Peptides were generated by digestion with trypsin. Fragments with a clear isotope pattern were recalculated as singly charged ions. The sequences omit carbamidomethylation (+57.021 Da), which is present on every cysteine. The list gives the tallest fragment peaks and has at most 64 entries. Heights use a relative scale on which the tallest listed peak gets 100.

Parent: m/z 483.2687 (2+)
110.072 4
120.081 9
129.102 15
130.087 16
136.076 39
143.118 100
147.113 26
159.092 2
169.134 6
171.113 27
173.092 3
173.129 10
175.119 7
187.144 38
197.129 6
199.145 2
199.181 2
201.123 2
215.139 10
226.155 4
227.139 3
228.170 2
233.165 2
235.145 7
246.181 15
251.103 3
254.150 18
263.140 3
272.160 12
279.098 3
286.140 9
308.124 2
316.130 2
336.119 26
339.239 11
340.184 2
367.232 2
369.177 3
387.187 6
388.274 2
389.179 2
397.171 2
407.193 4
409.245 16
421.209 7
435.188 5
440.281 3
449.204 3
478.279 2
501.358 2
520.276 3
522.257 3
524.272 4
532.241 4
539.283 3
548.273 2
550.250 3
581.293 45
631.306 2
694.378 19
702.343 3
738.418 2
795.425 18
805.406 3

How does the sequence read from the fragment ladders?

The precursor ion (m/z 483.2687, charge 2+) has a neutral mass of 964.523 Da.

Here is the y series, read from the C-terminus and starting from water plus a proton (19.018):
y1 147.113: +128.095 = K
y2 246.181: +99.068 = V
y3 409.245: +163.064 = Y
y4 524.272: +115.027 = D
y5 581.293: +57.021 = G
y6 694.378: +113.085 = L/I
y7 795.425: +101.047 = T
From the end of the y ladder to the whole peptide (MH+): 170.11 = possibly A + V, or G + L/I

The b ladder begins at 1.007 (a proton) and is read from the N-terminus:
b2 171.113: +170.106 = possibly A + V, or G + L/I
b3 272.160: +101.047 = T

Together the steps give [170.106]TLGDYVK, with each open stretch written as its mass. Read L as L or I.

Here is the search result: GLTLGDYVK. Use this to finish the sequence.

GL accounts for the 170.106 gap (calc. 170.106).
Whole peptide: calculated 964.523 Da, measured 964.523.

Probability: 0.99
Ion assignments:
ion	m/z
y1-H2O	129.102
y1-NH3	130.087
imm. Y	136.076
a2	143.118
y1	147.113
b2	171.113
int. LT-CO	187.144
int. LT-H2O	197.129
int. LT	215.139
y2-H2O	228.170
int. YV-CO	235.145
y2	246.181
int. DY-CO	251.103
b3-H2O	254.150
int. YV	263.140
b3	272.160
int. DY	279.098
int. LGD	286.140
int. GDY	336.119
b4-H2O	367.232
int. TLGD	387.187
y3	409.245
int. GDYV	435.188
int. LGDY	449.204
y4	524.272
b6-H2O	539.283
y5	581.293
y6	694.378
b7-H2O	702.343
y7	795.425